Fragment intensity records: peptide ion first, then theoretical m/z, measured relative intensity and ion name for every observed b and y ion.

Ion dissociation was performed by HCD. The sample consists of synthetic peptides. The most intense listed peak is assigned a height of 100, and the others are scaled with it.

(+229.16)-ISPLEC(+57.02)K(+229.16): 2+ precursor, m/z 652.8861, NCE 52
343.254 | 100% [b1]; 376.276 | 35% [y1]; 430.286 | 48% [b2]; 527.339 | 4% [b3]; 536.306 | 30% [y2]; 640.423 | 5% [b4];
665.349 | 15% [y3]; 769.466 | 3% [b5]; 778.433 | 6% [y4]; 875.486 | 7% [y5]; 962.518 | 3% [y6]

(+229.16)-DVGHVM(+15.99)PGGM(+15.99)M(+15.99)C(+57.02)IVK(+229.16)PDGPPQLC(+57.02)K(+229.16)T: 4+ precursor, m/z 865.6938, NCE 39
319.181 | 5% [y3^2]; 319.677 | 100% [b4^2]; 345.197 | 27% [b1]; 369.211 | 30% [b5^2]; 442.729 | 33% [b6^2]; 444.266 | 16% [b2];
477.323 | 12% [y2]; 488.278 | 5% [y6^2]; 491.255 | 1% [b7^2]; 501.287 | 65% [b3]; 519.766 | 7% [b8^2]; 536.805 | 7% [y7^2];
548.276 | 5% [b9^2]; 621.794 | 3% [b10^2]; 637.354 | 25% [y3]; 638.346 | 85% [b4]; 671.355 | 2% [y10^2]; 737.414 | 35% [b5];
750.438 | 14% [y4]; 849.984 | 9% [y11^2]; 878.497 | 6% [y5]; 884.450 | 12% [b6]; 899.518 | 6% [y12^2]; 956.061 | 3% [y13^2];
975.549 | 17% [y6]; 1072.602 | 9% [y7]; 1109.594 | 1% [y15^2]; 1129.624 | 30% [y8]; 1244.651 | 2% [y9]; 1341.703 | 21% [y10]

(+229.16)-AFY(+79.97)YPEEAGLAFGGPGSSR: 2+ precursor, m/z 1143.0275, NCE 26
175.119 | 12% [y1]; 301.207 | 75% [b1]; 448.276 | 40% [b2]; 503.257 | 24% [y5]; 560.279 | 18% [y6]; 617.300 | 49% [y7];
691.305 | 48% [b3]; 764.369 | 18% [y8]; 835.406 | 38% [y9]; 854.369 | 100% [b4]; 1005.511 | 39% [y11]; 1076.548 | 46% [y12];
1080.464 | 28% [b6]; 1205.591 | 39% [y13]; 1209.507 | 43% [b7]; 1280.544 | 21% [b8]; 1431.686 | 86% [y15]; 1450.649 | 30% [b10];
1521.686 | 21% [b11]; 1594.750 | 17% [y16]; 1668.755 | 20% [b12]; 1984.848 | 20% [y18]